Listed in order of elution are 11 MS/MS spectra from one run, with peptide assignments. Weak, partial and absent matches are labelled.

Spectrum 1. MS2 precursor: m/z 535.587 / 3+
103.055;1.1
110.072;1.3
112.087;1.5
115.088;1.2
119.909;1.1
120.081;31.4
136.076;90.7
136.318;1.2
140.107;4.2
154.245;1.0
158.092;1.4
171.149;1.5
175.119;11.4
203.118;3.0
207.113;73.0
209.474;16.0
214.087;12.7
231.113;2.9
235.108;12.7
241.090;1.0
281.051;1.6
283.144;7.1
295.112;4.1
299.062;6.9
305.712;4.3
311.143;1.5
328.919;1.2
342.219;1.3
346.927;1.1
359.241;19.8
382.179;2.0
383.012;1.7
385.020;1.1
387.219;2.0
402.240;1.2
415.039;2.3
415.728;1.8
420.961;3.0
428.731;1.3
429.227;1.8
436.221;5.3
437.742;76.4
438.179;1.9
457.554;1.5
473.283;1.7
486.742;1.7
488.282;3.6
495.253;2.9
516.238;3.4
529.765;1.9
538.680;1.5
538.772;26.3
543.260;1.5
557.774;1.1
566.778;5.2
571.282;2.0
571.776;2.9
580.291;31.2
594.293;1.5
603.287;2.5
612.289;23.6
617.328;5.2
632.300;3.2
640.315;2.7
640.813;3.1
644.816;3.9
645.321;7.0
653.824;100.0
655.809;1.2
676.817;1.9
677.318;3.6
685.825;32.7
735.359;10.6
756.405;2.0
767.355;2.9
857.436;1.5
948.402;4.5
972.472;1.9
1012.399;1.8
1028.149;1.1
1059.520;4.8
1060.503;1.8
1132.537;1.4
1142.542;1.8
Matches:
1. AYFM[Oxidation]SDTREEK[Propionyl]R (prob. 90%)
Matched intensity: 79%
Backbone bonds with an ion: 11 of 11
Source protein: Secretogranin-1 (CHGB, P05060)
Residues whose order the peaks leave open: none
Marked peaks: 175.119 = y1, 359.241 = y2, 488.282 = y3, 617.328 = y4, 387.219 = y5^2, 437.742 = y6^2, 495.253 = y7^2, 538.772 = y8^2, 612.289 = y9^2, 685.825 = y10^2, 457.554 = y10^3, 767.355 = y11^2, 235.108 = b2, 382.179 = b3, 158.092 = y1-NH3, 342.219 = y2-NH3, 756.405 = y5-NH3, 429.227 = y6-NH3^2, 972.472 = y7-NH3, 486.742 = y7-NH3^2, 529.765 = y8-H2O^2, 580.291 = y9-CH4SO^2, 603.287 = y9-H2O^2, 653.824 = y10-CH4SO^2, 676.817 = y10-H2O^2, 735.359 = y11-CH4SO^2, 207.113 = a2, 295.112 = internal FM[Oxidation], 112.087 = imm R-NH3, 120.081 = imm F, 136.076 = imm Y

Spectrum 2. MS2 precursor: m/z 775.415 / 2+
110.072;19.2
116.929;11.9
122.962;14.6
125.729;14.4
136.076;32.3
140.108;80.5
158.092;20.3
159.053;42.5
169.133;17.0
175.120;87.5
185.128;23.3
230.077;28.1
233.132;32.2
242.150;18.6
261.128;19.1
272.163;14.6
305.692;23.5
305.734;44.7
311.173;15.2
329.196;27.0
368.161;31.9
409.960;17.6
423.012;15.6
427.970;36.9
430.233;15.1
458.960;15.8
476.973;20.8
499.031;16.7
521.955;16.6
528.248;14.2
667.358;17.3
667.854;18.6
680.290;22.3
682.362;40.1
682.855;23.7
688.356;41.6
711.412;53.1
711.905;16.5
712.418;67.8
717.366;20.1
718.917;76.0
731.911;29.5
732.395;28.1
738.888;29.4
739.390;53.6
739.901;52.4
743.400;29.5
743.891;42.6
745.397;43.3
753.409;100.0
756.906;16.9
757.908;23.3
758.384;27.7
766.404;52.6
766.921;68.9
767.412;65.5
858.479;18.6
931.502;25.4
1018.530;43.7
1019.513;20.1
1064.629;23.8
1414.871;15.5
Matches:
1. M[Oxidation]LSK[Propionyl]SGYPK[Propionyl]TPGR (prob. 85%)
Matched intensity: 23%
Backbone bonds with an ion: 7 of 12
Source protein: Secretogranin-2 (SCG2, P13521)
Residues whose order the peaks leave open: M1-L2, S3-K4, G6-Y7, P8-K9, P11-G12
Marked peaks: 175.120 = y1, 329.196 = y3, 430.233 = y4, 711.412 = y6, 931.502 = y8, 1018.530 = y9, 261.128 = b2, 688.356 = b12^2, 158.092 = y1-NH3, 233.132 = a2, 766.404 = parent-H2O^2, 136.076 = imm Y

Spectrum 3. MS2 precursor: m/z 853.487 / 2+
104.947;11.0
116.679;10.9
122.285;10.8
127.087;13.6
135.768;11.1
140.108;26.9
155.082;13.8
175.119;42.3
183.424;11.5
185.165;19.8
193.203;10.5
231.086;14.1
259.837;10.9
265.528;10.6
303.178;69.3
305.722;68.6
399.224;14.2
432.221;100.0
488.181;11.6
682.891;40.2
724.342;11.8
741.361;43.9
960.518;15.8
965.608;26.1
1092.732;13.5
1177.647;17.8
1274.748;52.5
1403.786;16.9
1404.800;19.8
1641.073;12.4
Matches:
1. IVEGILK[Propionyl]RPPDEQR (prob. 40%)
Marked peaks: 175.119 = y1, 303.178 = y2, 432.221 = y3, 741.361 = y6, 682.891 = y11^2, 399.224 = b4, 965.608 = b8, 1274.748 = b11, 1403.786 = b12, 185.165 = a2, 1404.800 = b12 13C

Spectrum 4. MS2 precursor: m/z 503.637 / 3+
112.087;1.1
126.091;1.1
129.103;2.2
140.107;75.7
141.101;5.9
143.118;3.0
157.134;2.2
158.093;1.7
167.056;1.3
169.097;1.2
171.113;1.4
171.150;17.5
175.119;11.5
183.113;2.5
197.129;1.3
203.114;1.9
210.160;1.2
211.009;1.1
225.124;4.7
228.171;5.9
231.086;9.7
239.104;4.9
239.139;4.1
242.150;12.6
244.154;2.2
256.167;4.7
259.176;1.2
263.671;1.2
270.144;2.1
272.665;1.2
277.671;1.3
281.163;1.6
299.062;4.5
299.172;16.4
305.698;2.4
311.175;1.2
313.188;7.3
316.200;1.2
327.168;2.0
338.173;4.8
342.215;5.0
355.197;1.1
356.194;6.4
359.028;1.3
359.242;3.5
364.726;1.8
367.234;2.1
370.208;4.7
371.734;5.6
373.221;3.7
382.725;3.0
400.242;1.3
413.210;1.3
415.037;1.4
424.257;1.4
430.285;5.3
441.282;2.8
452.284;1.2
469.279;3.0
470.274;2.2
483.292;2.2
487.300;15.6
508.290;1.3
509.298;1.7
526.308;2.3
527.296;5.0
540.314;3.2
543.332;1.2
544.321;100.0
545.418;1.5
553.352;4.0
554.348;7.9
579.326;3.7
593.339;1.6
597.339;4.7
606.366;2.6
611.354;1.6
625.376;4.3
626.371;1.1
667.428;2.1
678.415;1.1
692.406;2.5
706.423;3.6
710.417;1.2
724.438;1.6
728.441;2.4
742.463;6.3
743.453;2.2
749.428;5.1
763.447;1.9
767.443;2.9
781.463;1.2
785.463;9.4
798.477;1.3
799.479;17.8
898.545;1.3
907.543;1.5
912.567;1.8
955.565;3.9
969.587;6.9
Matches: unidentified

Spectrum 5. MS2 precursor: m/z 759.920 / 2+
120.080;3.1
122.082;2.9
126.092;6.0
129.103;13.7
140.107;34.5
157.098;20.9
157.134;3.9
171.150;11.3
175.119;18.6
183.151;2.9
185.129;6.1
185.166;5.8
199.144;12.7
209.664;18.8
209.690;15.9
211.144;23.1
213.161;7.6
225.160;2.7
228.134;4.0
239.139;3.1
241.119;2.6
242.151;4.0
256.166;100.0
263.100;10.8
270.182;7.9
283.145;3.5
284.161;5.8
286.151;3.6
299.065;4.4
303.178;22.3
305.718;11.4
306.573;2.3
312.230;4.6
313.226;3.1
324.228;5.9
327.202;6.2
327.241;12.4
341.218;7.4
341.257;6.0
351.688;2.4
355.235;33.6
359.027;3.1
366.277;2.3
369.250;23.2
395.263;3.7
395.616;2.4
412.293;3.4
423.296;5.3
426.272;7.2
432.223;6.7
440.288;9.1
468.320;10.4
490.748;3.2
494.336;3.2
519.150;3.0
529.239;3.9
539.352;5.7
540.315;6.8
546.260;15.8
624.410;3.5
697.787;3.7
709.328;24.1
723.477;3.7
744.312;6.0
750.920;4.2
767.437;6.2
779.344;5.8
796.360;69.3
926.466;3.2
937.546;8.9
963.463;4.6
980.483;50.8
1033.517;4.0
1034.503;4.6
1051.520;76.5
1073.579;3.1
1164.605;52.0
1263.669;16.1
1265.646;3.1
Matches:
1. GVVVLAK[Propionyl]SYNEQR (prob. 90%)
Matched intensity: 69%
Backbone bonds with an ion: 11 of 12
Residues whose order the peaks leave open: G1-V2
Marked peaks: 175.119 = y1, 303.178 = y2, 432.223 = y3, 546.260 = y4, 709.328 = y5, 796.360 = y6, 980.483 = y7, 490.748 = y7^2, 1051.520 = y8, 1164.605 = y9, 1263.669 = y10, 157.098 = b2, 256.166 = b3, 355.235 = b4, 468.320 = b5, 539.352 = b6, 723.477 = b7, 286.151 = y2-NH3, 529.239 = y4-NH3, 963.463 = y7-NH3, 1033.517 = y8-H2O, 129.103 = a2, 327.241 = a4, 750.920 = parent-H2O^2, 157.134 = internal LA-CO, 171.150 = internal VV-CO, 185.129 = internal LA, 185.166 = internal VL-CO, 199.144 = internal VV, 213.161 = internal VL, 312.230 = internal VVL, 369.250 = internal LAK[Propionyl]

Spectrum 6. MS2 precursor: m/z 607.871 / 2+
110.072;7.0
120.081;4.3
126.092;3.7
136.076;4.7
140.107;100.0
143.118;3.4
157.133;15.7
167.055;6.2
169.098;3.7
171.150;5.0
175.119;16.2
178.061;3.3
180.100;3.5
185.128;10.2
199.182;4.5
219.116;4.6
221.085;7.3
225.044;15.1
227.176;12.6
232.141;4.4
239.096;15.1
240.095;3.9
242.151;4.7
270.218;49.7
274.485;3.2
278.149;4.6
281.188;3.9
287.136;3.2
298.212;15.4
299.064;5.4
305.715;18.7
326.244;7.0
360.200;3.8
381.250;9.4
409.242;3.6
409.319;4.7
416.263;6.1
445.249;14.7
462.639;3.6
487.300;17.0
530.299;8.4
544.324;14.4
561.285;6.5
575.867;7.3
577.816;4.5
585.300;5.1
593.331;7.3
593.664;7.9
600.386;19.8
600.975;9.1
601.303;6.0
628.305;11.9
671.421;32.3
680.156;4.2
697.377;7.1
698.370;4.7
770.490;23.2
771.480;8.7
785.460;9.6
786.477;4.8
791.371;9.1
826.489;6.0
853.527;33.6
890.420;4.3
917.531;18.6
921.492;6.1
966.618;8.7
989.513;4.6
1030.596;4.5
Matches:
1. K[Propionyl]LM[Oxidation]VALAK[Propionyl]GR (prob. 70%)
2. [Propionyl]-KLM[Oxidation]VALAK[Propionyl]GR (prob. 20%)
Marked peaks, assuming the first: 175.119 = y1, 232.141 = y2, 416.263 = y3, 487.300 = y4, 600.386 = y5, 671.421 = y6, 770.490 = y7, 917.531 = y8, 298.212 = b2, 445.249 = b3, 853.527 = y8-CH4SO, 966.618 = y9-CH4SO, 281.188 = b2-NH3, 381.250 = b3-CH4SO, 157.133 = a1, 270.218 = a2, 575.867 = parent-CH4SO^2

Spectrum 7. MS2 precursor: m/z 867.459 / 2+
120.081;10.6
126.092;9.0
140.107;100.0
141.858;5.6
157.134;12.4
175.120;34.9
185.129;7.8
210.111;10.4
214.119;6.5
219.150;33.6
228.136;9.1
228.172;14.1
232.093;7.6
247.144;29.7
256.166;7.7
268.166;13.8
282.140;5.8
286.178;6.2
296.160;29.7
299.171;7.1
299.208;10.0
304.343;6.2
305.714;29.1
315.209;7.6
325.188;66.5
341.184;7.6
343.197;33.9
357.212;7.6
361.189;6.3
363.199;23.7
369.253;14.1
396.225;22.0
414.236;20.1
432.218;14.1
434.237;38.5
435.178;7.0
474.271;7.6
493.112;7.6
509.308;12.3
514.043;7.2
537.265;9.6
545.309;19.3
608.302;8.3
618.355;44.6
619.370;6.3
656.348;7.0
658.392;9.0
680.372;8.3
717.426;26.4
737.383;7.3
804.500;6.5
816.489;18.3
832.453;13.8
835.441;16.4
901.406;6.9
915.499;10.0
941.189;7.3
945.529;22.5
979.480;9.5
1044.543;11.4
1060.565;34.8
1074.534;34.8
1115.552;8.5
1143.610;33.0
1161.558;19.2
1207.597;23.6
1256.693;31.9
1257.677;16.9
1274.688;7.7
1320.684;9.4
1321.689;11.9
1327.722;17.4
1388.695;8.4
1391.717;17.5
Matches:
1. GTK[Propionyl]ALM[Oxidation]DEVVK[Propionyl]ATSR (prob. 90%)
Matched intensity: 44%
Backbone bonds with an ion: 11 of 14
Source protein: Phosphoglycerate kinase 1 (PGK1, P00558)
Residues whose order the peaks leave open: G1-K3, T13-S14
Marked peaks: 175.120 = y1, 363.199 = y3, 434.237 = y4, 618.355 = y5, 717.426 = y6, 816.489 = y7, 945.529 = y8, 1060.565 = y9, 1207.597 = y10, 1320.684 = y11, 1391.717 = y12, 343.197 = b3, 414.236 = b4, 1256.693 = y11-CH4SO, 1327.722 = y12-CH4SO, 325.188 = b3-H2O, 396.225 = b4-H2O, 509.308 = b5-H2O, 656.348 = b6-H2O, 901.406 = b8-NH3, 357.212 = internal TK[Propionyl]A, 369.253 = internal K[Propionyl]AL, 1321.689 = y11 13C

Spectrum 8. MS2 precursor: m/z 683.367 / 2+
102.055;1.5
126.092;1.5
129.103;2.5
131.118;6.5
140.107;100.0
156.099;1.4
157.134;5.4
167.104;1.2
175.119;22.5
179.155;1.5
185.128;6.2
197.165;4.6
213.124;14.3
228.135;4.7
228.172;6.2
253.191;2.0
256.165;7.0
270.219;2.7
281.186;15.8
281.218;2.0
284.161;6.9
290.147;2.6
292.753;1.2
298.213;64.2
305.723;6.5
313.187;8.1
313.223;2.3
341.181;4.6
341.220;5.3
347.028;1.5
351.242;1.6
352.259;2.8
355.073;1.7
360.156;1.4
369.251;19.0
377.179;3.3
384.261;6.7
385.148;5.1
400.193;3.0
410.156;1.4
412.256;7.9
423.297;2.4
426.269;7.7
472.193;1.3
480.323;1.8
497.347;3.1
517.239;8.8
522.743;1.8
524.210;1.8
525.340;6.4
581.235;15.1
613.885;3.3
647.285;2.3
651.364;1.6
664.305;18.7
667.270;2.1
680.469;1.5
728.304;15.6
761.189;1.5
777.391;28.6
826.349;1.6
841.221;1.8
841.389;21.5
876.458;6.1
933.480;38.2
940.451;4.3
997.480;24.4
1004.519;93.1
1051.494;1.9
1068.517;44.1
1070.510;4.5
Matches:
1. LK[Propionyl]AGVLFGM[Oxidation]SDR (prob. 90%)
Matched intensity: 68%
Backbone bonds with an ion: 10 of 11
Source protein: Dopamine beta-hydroxylase (DBH, P09172)
Residues whose order the peaks leave open: L1-K2
Marked peaks: 175.119 = y1, 290.147 = y2, 377.179 = y3, 524.210 = y4, 581.235 = y5, 728.304 = y6, 841.389 = y7, 940.451 = y8, 997.480 = y9, 1068.517 = y10, 298.213 = b2, 369.251 = b3, 426.269 = b4, 525.340 = b5, 360.156 = y3-NH3, 517.239 = y5-CH4SO, 664.305 = y6-CH4SO, 777.391 = y7-CH4SO, 876.458 = y8-CH4SO, 933.480 = y9-CH4SO, 1004.519 = y10-CH4SO, 1051.494 = y10-NH3, 281.186 = b2-NH3, 351.242 = b3-H2O, 270.219 = a2, 497.347 = a5, 651.364 = parent-CH4SO^2, 228.135 = internal AGV, 313.187 = internal K[Propionyl]AG, 341.220 = internal AGVL, 412.256 = internal K[Propionyl]AGV

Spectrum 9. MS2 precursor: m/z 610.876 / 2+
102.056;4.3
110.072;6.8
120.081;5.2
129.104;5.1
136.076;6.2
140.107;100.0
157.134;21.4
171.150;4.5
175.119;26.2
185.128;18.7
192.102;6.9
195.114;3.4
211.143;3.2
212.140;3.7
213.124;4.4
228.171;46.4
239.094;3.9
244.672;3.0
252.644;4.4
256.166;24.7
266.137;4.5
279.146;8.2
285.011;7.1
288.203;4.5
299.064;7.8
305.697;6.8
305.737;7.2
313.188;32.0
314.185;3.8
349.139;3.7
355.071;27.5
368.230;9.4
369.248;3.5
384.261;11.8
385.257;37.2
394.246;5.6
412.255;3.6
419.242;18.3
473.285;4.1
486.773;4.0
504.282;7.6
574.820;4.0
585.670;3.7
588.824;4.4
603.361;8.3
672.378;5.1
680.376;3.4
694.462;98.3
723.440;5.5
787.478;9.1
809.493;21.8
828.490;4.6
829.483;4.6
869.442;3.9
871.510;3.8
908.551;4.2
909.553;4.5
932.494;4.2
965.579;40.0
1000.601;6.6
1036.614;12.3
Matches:
1. K[Propionyl]AGVDPLVPLR (prob. 80%)
2. [Propionyl]-KAGVDPLVPLR (prob. 5%)
Source protein: N-acetyl-D-glucosamine kinase (NAGK, Q9UJ70)
Marked peaks, assuming the first: 175.119 = y1, 288.203 = y2, 385.257 = y3, 694.462 = y6, 809.493 = y7, 908.551 = y8, 965.579 = y9, 1036.614 = y10, 256.166 = b2, 313.188 = b3, 412.255 = b4, 368.230 = y3-NH3, 394.246 = b4-H2O, 157.134 = a1, 228.171 = a2, 384.261 = a4, 211.143 = internal PL, 909.553 = y8 13C

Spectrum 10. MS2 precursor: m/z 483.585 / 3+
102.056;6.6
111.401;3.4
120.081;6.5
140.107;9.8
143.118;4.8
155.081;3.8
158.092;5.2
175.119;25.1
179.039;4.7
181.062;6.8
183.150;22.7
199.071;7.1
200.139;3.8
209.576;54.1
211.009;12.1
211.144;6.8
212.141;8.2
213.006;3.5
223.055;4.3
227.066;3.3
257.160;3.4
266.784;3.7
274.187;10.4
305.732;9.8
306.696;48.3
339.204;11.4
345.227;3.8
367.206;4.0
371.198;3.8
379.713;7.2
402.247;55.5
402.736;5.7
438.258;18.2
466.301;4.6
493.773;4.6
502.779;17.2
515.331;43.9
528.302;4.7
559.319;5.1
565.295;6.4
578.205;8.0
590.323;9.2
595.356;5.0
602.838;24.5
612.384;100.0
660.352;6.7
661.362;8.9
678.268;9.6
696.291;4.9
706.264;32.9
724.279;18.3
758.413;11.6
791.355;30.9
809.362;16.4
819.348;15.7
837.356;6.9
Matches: no peptide assigned

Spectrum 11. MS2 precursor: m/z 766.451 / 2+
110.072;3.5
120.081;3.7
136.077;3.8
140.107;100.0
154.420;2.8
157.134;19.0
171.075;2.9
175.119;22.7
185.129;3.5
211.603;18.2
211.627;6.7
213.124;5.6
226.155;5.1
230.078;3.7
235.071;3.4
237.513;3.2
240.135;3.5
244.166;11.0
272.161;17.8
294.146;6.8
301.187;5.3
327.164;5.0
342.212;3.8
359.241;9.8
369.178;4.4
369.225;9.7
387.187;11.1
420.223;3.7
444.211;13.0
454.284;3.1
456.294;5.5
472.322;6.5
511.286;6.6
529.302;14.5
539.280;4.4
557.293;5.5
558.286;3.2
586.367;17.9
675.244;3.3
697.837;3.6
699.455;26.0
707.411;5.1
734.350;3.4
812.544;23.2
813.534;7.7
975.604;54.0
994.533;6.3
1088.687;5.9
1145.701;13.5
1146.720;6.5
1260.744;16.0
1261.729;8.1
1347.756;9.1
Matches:
1. K[Propionyl]SDGIYIINLK[Propionyl]R (prob. 80%)
2. [Propionyl]-KSDGIYIINLK[Propionyl]R (prob. 10%)
Marked peaks, assuming the first: 175.119 = y1, 359.241 = y2, 472.322 = y3, 586.367 = y4, 699.455 = y5, 812.544 = y6, 975.604 = y7, 1088.687 = y8, 1145.701 = y9, 1260.744 = y10, 1347.756 = y11, 272.161 = b2, 387.187 = b3, 444.211 = b4, 557.293 = b5, 342.212 = y2-NH3, 369.178 = b3-H2O, 539.280 = b5-H2O, 157.134 = a1, 244.166 = a2, 529.302 = a5, 136.077 = imm Y

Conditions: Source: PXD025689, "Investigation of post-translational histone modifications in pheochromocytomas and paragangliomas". The sample was obtained from Homo sapiens. Global histone post-translational modifications were profiled in formalin-fixed paraffin-embedded pheochromocytoma and paraganglioma tumours of known genetic aetiology, to complement DNA methylation data. The design compares Cluster 1A (succinate dehydrogenase-deficient, SDHx) tumours with tumours of other classes, plus one normal adrenal medulla control. Recorded for this sample: extract: histone enrichment, propionylation and phenyl isocyanate derivatisation. Cleaved with trypsin. Mass spectrometer: Q Exactive HF.